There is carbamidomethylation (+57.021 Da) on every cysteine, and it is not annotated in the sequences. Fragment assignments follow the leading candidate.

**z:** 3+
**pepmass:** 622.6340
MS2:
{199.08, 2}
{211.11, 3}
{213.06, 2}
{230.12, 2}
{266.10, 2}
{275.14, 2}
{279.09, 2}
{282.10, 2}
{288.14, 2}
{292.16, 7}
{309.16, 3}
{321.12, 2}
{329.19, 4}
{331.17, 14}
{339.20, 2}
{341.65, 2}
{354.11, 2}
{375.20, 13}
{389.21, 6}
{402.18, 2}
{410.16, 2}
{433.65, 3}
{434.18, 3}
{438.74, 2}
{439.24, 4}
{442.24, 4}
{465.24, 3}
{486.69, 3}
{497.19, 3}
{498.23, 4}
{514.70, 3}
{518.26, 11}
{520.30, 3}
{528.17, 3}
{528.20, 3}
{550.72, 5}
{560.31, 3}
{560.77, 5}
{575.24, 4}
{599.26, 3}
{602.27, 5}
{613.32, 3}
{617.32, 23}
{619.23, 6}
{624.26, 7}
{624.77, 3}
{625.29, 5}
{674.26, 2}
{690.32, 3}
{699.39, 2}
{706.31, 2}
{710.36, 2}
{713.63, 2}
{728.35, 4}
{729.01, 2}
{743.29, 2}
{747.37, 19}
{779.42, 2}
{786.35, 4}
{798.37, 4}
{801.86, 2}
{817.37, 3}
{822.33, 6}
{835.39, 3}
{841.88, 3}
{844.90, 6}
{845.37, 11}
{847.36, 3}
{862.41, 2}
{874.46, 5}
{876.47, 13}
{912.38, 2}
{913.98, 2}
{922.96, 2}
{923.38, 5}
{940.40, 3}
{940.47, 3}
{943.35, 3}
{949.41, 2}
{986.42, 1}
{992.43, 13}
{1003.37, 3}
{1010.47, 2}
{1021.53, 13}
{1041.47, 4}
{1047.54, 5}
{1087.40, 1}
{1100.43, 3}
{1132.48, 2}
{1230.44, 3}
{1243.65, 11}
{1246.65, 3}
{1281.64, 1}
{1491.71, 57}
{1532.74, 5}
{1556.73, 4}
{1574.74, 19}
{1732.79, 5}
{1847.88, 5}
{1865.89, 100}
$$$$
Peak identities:
  389.21 y3 +VDR
  518.26 y4 +E
  617.32 y5 +V
  309.16 y5 2+
  874.46 y7 +KE
  1021.53 y8 +F
  1491.71 y12
  1574.74 y13 +T(-18.01)
  292.16 b2 +YK
  375.20 b3 +T(-18.01)
  845.37 b7
  992.43 b8 +F
  560.77 b9 2+ +K
  625.29 b10 2+ +E
  728.35 y6-H2O
  1556.73 y13-H2O
  275.14 b2-NH3
  817.37 a7
  1865.89 precursor
Assignment: YKT(-18.01)PDEEFKEVEVDR (favoured) or YKTPD(-18.01)EEFKEVEVDR (outside chance) or YKTPDE(-18.01)EFKEVEVDR (outside chance) or YKTPDEE(-18.01)FKEVEVDR (outside chance)
The site of the modification is ambiguous.
Source protein: Collagen alpha-1(XII) chain (Col12a1, Q60847)
Measured neutral mass: 1864.880 Da

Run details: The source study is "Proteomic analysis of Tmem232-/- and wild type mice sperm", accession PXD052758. The sample was sourced from Mus musculus. Conditions of this sample: material: sperm from caudal epididymis; time: 8 weeks old; multiplexed genotypes: Tmem232 knockout and wild type. Proteins were subjected to digestion with trypsin. Note that the instrument was timsTOF Pro. Fragments with a clear isotope pattern were recalculated as singly charged ions.